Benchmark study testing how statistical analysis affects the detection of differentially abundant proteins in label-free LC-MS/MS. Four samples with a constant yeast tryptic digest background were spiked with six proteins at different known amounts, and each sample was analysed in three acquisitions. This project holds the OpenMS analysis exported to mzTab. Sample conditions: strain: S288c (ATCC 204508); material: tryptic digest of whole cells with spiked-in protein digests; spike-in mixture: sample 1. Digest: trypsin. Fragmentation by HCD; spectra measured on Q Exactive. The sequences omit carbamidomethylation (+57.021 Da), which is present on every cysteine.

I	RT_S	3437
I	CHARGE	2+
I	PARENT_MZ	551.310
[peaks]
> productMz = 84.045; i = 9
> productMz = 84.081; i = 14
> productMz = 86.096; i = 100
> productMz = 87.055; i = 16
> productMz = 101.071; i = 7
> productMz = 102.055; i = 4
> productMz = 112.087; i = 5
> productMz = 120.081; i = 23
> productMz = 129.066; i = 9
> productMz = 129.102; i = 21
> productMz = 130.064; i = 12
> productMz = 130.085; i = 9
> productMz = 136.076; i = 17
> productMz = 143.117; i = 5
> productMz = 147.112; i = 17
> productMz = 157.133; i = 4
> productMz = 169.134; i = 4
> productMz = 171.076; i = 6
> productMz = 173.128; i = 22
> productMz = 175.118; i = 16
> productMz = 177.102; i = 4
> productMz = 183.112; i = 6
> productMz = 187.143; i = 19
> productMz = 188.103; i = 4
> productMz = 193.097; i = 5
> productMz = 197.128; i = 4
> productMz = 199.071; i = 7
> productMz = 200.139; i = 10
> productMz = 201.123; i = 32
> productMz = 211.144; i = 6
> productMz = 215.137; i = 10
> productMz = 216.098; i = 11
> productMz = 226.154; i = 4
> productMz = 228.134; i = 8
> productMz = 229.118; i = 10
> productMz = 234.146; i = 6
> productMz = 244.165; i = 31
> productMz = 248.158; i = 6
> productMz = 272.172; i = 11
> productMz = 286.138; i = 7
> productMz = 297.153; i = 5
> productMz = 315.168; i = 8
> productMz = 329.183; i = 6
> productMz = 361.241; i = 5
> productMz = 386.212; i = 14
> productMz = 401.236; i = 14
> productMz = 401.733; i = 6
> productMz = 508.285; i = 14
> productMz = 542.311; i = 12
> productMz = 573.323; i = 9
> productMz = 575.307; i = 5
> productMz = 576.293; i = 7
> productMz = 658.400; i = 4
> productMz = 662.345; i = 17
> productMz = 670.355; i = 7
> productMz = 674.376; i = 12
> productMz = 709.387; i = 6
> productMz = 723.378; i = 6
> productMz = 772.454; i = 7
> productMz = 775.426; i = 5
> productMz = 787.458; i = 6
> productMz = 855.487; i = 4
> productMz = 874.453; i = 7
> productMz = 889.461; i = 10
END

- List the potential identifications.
  LSNLTESIPK, confident

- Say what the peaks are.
  84.05  immonium E-H2O
84.08  immonium K-NH3
86.10  immonium L/I
87.06  immonium N
102.06  immonium E
129.10  y1-H2O
130.09  y1-NH3
147.11  y1
173.13  a2
183.11  b2-H2O
201.12  b2
226.15  y2-H2O
244.17  y2
297.15  b3-H2O
315.17  b3
329.18  internal NLT
573.32  y5
674.38  y6
787.46  y7

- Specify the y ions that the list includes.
  y1, y2, y5, y6 and y7.

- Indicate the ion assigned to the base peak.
  Identity of m/z 86.096: immonium L/I - the immonium ion of leucine or isoleucine.

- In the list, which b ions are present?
  b2 and b3.

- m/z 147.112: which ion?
  m/z 147.112, ion y1, the last residue (K), charge 1+.